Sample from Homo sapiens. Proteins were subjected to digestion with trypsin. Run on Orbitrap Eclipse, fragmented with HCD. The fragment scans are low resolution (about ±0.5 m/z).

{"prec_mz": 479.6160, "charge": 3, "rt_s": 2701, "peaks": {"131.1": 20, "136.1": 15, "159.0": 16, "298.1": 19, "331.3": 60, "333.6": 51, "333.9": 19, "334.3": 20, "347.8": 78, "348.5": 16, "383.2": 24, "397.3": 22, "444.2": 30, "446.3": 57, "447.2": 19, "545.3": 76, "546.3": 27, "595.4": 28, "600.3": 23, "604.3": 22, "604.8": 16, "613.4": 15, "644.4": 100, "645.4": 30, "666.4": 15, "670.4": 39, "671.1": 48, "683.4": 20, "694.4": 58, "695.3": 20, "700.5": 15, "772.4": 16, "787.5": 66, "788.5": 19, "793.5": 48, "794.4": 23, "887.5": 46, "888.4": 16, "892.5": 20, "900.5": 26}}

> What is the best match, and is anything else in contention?
PNIRNVVVVDGVR - 0.99

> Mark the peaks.
y3+ (331.3) | y4+ (446.3) | y5+ (545.3) | y6+ (644.4) | y11++ (613.4) | y12++ (670.4) | b5+ (595.4) | b5++ (298.1) | b6+ (694.4) | b6++ (347.8) | b7+ (793.5) | b7++ (397.3) | b8+ (892.5) | y4+ 13C (447.2) | y5+ 13C (546.3) | y6+ 13C (645.4) | b6+ 13C (695.3) | b7+ 13C (794.4)